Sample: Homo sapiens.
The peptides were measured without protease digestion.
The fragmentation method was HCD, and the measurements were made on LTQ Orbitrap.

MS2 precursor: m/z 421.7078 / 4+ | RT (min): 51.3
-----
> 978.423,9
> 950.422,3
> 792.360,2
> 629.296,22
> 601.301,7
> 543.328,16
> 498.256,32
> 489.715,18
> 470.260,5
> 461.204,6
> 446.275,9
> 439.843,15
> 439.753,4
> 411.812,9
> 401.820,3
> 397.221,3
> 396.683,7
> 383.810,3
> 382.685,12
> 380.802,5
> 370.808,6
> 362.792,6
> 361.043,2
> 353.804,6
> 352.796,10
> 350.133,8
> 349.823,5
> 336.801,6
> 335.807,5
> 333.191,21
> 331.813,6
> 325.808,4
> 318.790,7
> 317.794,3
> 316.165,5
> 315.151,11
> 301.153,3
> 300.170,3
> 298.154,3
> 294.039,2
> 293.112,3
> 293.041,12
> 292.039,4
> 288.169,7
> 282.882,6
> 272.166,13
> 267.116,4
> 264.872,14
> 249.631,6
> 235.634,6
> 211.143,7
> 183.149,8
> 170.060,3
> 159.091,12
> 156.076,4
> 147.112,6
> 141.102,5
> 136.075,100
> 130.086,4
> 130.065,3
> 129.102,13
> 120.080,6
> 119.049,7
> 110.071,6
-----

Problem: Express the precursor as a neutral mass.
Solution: 1682.802 Da, i.e. (m/z − 1.00728) × 4.

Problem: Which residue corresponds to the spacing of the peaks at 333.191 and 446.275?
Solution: A residue mass of 113.084, that of leucine or isoleucine (L/I), matches the observed gap of 113.084.

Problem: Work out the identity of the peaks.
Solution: {"147.11": "y1", "333.19": "y2", "446.28": "y3", "543.33": "y4", "272.17": "y4²⁺", "498.26": "b4", "249.63": "b4²⁺", "629.30": "b5", "315.15": "b5²⁺", "792.36": "b6", "396.68": "b6²⁺", "461.20": "b7²⁺", "978.42": "b8", "489.72": "b8²⁺", "129.10": "y1-H2O", "130.09": "y1-NH3", "316.17": "y2-NH3", "470.26": "a4", "601.30": "a5", "950.42": "a8", "183.15": "int. PL-CO", "211.14": "int. PL", "293.11": "int. YE", "300.17": "int. LW", "350.13": "int. YEG", "397.22": "int. PLW", "110.07": "H immonium", "120.08": "F immonium", "136.08": "Y immonium", "159.09": "W immonium"}

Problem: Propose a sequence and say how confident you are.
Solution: GRFHMYEGYPLWK
P(correct): 99%
Not ruled out: none found

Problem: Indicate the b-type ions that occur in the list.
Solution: b4, b5, b6, b7 and b8.

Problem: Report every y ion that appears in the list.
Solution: y1, y2, y3 and y4.